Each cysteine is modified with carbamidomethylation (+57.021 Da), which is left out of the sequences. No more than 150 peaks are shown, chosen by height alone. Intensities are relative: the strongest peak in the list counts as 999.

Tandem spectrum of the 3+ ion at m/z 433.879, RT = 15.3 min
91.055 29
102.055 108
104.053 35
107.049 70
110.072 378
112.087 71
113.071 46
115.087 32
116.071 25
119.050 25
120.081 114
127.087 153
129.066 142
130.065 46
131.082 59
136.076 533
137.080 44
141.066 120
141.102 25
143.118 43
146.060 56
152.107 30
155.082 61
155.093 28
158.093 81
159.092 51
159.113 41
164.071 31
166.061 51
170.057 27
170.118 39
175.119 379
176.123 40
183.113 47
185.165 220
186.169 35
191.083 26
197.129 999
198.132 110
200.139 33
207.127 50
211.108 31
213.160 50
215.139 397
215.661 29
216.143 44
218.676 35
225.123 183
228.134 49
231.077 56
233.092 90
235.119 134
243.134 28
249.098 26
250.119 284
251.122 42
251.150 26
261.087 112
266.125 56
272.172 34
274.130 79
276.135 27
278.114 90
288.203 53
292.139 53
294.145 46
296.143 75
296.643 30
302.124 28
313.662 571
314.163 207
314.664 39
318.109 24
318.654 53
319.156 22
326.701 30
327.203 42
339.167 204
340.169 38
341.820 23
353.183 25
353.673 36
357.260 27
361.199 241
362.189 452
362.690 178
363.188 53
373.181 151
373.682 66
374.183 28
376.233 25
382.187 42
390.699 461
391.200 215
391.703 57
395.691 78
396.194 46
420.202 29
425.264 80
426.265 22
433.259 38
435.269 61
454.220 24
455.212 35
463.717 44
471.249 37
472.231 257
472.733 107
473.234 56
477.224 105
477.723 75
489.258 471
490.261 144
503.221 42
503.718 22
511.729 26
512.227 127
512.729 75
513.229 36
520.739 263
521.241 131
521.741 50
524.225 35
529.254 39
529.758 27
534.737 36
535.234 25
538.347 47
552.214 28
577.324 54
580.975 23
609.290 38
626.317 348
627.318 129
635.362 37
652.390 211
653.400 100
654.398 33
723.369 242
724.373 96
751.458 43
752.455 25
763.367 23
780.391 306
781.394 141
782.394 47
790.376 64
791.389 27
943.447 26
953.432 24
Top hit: ELNYGPHQWR
ID confidence: 0.99
Calculated monoisotopic mass: 1298.6156 Da
Matched intensity: 61%
Backbone bonds with an ion: 8 of 9
Taxon: Escherichia coli
Precursor neutral mass: 1298.615 Da
What each peak is:
a1: 102.055
imm. H: 110.072
imm. R-NH3: 112.087
internal GP-CO: 127.087
imm. Y: 136.076
imm. Y isotope: 137.080
internal GP: 155.082
y1-NH3: 158.093
imm. W: 159.092
y1: 175.119
y1 isotope: 176.123
internal LN-CO: 200.139
a2: 215.139
a2 isotope: 216.143
b2-H2O: 225.123
internal LN: 228.134
internal PH: 235.119
b2: 243.134
internal NY-CO: 250.119
internal NY-CO isotope: 251.122
internal HQ: 266.125
internal NY: 278.114
internal GPH: 292.139
y4++: 313.662
y4++ isotope: 314.163
y4++ 2nd isotope: 314.664
b3-H2O: 339.167
b3-H2O isotope: 340.169
y5-NH3++: 353.673
y2: 361.199
y5++: 362.189
y5++ isotope: 362.690
y5++ 2nd isotope: 363.188
y6-NH3++: 382.187
y6++: 390.699
internal LNY: 391.200
internal GPHQ: 420.202
y7-NH3++: 463.717
y3-H2O: 471.249
y7++: 472.231
y7++ isotope: 472.733
y7++ 2nd isotope: 473.234
y3: 489.258
y3 isotope: 490.261
y8-NH3++: 520.739
y8-NH3++ isotope: 521.241
y8-NH3++ 2nd isotope: 521.741
y8++: 529.254
y8++ isotope: 529.758
y4-NH3: 609.290
y4: 626.317
y4 isotope: 627.318
y5: 723.369
y5 isotope: 724.373
y6-NH3: 763.367
y6: 780.391
y6 isotope: 781.394
y6 2nd isotope: 782.394
y7: 943.447

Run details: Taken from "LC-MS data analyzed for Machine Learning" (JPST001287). The sample was taken from Mus musculus. Sample details: strain: C57BL/6; material: liver; health: healthy adult male; extract: tryptic and Lys-C peptides; mix: light and heavy dimethyl-labelled liver digest 1:1. Proteins were subjected to digestion with trypsin. Instrument for these spectra: Q Exactive.